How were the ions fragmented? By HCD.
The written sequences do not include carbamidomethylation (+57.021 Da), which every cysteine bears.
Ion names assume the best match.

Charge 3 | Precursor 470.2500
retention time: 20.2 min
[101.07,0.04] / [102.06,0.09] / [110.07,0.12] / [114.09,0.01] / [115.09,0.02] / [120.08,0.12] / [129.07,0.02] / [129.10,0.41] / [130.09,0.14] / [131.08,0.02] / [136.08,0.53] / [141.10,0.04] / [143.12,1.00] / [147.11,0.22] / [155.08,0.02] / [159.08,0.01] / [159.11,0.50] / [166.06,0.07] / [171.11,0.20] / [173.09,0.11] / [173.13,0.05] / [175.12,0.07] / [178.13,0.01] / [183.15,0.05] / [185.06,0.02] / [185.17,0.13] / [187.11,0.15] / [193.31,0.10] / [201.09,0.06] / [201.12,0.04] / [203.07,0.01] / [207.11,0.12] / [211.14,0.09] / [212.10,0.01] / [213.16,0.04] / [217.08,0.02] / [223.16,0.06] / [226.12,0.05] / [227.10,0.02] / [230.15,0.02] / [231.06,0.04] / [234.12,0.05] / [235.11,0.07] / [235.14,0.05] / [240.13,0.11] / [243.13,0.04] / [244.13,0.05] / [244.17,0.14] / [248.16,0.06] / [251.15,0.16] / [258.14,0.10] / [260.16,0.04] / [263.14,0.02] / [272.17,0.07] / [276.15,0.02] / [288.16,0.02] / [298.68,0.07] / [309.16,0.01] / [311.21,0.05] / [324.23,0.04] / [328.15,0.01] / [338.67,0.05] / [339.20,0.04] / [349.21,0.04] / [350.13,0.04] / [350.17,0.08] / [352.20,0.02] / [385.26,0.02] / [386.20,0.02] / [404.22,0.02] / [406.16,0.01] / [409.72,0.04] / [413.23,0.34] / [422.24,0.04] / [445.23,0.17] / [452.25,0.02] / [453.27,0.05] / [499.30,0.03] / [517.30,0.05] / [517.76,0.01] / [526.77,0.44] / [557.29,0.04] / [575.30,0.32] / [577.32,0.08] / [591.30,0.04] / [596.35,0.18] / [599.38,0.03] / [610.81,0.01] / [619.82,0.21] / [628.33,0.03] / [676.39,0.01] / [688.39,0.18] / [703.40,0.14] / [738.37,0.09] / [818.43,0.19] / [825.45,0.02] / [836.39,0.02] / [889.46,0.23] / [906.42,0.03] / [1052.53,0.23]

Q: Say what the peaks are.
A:
mz,ion
102.06,imm. E
129.10,y1-H2O
130.09,y1-NH3
136.08,imm. Y
143.12,a2
147.11,y1
159.11,int SV-CO
171.11,b2
173.13,int LS-CO
187.11,int SV
201.12,int LS
207.11,int YA-CO
227.10,int PE
230.15,a3
235.11,int YA
235.14,int VY-CO
240.13,b3-H2O
244.13,int DK
248.16,y2
258.14,b3
263.14,int VY
288.16,y5++
328.15,int PET
339.20,b4-H2O
349.21,y3
350.13,int YAD
350.17,int SVY
352.20,y6++
409.72,y7++
445.23,y8++
517.76,y9-H2O++
526.77,y9++
557.29,y5-H2O
575.30,y5
610.81,y11-H2O++
619.82,y11++
703.40,y6
818.43,y7
889.46,y8
1052.53,y9

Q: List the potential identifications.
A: GLSVYADKPETTK [99%]

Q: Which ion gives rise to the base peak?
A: The signal at m/z 143.12 corresponds to a2, namely the first 2 residues (GL), charge 1+, minus CO.

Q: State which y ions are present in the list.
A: y1, y2, y3, y5, y6, y7, y8, y9 and y11.

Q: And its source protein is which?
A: Alpha-1-acid glycoprotein 1 (ORM1, P02763), residues 141 to 153.